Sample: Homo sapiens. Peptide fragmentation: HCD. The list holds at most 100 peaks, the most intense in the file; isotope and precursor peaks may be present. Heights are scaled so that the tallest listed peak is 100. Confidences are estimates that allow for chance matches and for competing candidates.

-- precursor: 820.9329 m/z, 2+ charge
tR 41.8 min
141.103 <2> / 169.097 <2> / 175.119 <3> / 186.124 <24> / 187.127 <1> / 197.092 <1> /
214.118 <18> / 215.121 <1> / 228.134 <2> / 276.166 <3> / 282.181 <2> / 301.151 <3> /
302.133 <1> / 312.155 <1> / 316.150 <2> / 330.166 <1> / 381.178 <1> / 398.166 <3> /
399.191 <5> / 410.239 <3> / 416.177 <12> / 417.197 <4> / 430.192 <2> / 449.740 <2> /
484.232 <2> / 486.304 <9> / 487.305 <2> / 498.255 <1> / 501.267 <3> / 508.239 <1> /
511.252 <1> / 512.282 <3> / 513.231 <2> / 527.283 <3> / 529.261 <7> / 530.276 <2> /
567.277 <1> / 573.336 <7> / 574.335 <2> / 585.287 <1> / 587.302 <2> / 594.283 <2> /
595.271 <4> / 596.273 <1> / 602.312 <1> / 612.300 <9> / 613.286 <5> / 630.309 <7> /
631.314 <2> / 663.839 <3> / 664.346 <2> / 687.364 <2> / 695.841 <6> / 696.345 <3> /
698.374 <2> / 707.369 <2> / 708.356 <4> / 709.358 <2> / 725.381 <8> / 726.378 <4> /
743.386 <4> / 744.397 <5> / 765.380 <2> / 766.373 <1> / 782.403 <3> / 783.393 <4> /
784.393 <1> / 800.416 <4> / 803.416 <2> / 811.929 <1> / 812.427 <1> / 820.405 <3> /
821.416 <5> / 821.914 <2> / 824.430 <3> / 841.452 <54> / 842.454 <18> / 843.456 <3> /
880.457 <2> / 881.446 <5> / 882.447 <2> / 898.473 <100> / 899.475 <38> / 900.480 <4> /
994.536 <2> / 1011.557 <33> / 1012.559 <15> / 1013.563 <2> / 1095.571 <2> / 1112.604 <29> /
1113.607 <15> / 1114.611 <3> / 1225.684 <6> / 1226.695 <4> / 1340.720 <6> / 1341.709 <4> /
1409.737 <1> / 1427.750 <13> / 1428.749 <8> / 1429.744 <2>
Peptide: NVSDLTLGPGNSPITR
ID confidence: firm
Modifications: none; Chemical formula: C69H117N21O25; Theoretical neutral mass: 1639.8529 Da; Mass error: -1.0 ppm; Intensity explained: 86%; Protein match: AMMECR1-like protein (AMMECR1L, Q6DCA0); Residues: 63-78; Organism: Homo sapiens; Precursor neutral mass: 1639.851 Da
Labelled peaks: {"175.119": "y1", "276.166": "y2", "486.304": "y4", "573.336": "y5", "744.397": "y7", "841.452": "y8", "898.473": "y9", "449.740": "y9++", "1011.557": "y10", "1112.604": "y11", "1225.684": "y12", "1340.720": "y13", "1427.750": "y14", "214.118": "b2", "301.151": "b3", "416.177": "b4", "529.261": "b5", "630.309": "b6", "743.386": "b7", "800.416": "b8", "824.430": "y8-NH3", "881.446": "y9-NH3", "994.536": "y10-NH3", "1095.571": "y11-NH3", "1409.737": "y14-H2O", "197.092": "b2-NH3", "398.166": "b4-H2O", "511.252": "b5-H2O", "612.300": "b6-H2O", "613.286": "b6-NH3", "725.381": "b7-H2O", "782.403": "b8-H2O", "783.393": "b8-NH3", "186.124": "a2", "501.267": "a5", "602.312": "a6", "811.929": "p-H2O++", "302.133": "int(VSD)", "312.155": "int(DLT-H2O)", "316.150": "int(SDL)", "330.166": "int(DLT)", "417.197": "int(SDLT)", "187.127": "a2 iso1", "215.121": "b2 iso1", "487.305": "y4 iso1", "574.335": "y5 iso1", "631.314": "b6 iso1", "726.378": "b7-H2O iso1", "784.393": "b8-NH3 iso1", "812.427": "p-H2O++ iso1", "842.454": "y8 iso1", "843.456": "y8 iso2", "882.447": "y9-NH3 iso1", "899.475": "y9 iso1", "900.480": "y9 iso2", "1012.559": "y10 iso1", "1013.563": "y10 iso2", "1113.607": "y11 iso1", "1114.611": "y11 iso2", "1226.695": "y12 iso1", "1428.749": "y14 iso1", "1429.744": "y14 iso2"}